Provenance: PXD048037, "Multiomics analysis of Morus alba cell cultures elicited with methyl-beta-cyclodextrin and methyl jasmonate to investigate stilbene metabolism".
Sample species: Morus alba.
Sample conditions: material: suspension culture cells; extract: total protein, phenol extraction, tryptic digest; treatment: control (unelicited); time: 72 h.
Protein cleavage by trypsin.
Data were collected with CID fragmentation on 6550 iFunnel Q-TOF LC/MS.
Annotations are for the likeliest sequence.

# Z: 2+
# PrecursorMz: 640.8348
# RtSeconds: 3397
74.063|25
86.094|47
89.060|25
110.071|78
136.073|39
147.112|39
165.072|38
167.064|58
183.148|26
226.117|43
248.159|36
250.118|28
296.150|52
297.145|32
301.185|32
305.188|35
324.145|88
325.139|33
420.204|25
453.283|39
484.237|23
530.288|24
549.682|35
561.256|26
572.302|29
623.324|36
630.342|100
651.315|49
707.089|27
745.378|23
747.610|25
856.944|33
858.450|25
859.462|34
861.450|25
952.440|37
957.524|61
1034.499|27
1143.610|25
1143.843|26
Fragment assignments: 147.112 [y1+], 248.159 [y2+], 305.188 [y3+], 420.204 [y4+], 630.342 [y6+], 745.378 [y7+], 858.450 [y8+], 957.524 [y9+], 1143.610 [y10+], 572.302 [y10++], 324.145 [b2+], 651.315 [b5+], 861.450 [b7+], 296.150 [a2+], 623.324 [a5+], 484.237 [int PIDGT], 86.094 [immonium L/I], 110.071 [immonium H]
Call: HWVLDPIDGTK
Est. probability: 0.99
Also possible: none in contention
Mods: none
Molecular formula: C59H89N15O17
Precursor mass error: -0.8 ppm
Bonds covered: 9 of 10
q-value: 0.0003
Protein match: 3'(2'),5'-bisphosphate nucleotidase (L484_020691, W9QUB9)
Neutral mass: 1279.655 Da